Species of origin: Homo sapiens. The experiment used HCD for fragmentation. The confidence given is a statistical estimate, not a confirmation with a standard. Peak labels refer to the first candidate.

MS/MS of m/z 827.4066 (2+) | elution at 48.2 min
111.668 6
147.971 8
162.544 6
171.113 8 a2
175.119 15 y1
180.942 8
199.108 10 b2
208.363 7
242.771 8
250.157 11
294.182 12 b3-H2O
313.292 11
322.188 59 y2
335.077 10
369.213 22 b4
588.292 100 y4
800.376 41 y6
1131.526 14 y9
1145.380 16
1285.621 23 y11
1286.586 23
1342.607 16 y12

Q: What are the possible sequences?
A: TPLGPGPFSPDHEFR (99%)

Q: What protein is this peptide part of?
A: Ephrin type-A receptor 1 (EPHA1, P21709), residues 520 to 534.

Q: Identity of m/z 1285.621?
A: Assignment for m/z 1285.621: y11, i.e. the last 11 residues (PGPFSPDHEFR), charge 1+.

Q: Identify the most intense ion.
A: The ion y4 accounts for m/z 588.292: the last 4 residues (HEFR), charge 1+.